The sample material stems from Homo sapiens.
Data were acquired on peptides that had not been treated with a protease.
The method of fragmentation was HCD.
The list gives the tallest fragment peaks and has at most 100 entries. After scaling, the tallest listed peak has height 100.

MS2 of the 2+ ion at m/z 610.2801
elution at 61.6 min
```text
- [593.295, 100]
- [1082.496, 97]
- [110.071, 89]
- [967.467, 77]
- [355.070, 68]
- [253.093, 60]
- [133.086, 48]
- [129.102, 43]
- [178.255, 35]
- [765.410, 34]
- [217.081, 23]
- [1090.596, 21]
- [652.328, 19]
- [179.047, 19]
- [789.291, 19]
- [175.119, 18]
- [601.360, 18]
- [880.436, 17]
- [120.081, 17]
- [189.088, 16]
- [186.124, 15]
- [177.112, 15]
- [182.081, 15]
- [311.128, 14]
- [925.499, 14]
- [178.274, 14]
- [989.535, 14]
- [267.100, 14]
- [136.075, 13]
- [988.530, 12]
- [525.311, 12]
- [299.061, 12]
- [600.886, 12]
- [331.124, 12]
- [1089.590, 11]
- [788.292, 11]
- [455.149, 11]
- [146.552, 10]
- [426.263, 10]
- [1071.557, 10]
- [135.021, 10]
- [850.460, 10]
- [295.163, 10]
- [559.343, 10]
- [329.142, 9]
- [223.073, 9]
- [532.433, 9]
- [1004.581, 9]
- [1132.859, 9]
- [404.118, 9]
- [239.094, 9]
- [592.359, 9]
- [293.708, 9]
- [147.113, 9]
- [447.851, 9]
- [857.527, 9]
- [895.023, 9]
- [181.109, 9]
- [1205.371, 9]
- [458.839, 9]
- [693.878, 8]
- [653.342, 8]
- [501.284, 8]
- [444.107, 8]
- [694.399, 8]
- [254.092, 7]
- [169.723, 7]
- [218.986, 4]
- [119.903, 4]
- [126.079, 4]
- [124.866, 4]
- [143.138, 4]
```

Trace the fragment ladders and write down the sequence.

Charge 2+ and m/z 610.2801 put the neutral mass of the precursor at 1218.546 Da.

y ladder as read from the C-terminus, with water plus a proton (19.018) as the base:
y1 175.119: +156.101 = R
y ion 652.328: +477.209 = a stretch that the mass alone does not identify
y ion 765.410: +113.082 = L/I
y ion 880.436: +115.026 = D
y ion 967.467: +87.031 = S
y ion 1082.496: +115.029 = D
From the final y ion to the whole peptide (MH+): 137.06 = H

For the b series, read from the N-terminus and start from a proton (1.007):
b2 253.093: +252.086 = a gap that fits D + H (order open)
b4 455.149: +202.056 = a gap that fits D + S (order open)

That gives HDSDL[477.209 Da]R; these steps do not settle the rest. Leu and Ile weigh the same, so both are written L.

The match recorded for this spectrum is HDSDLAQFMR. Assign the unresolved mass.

477.209 = AQFM (calculated 477.205)
Calculated mass 1218.545 Da; observed 1218.546 Da.

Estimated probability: 0.99
Peak annotations: 175.12 = y1; 652.33 = y5; 765.41 = y6; 880.44 = y7; 967.47 = y8; 1082.50 = y9; 253.09 = b2; 455.15 = b4; 110.07 = imm(H); 120.08 = imm(F)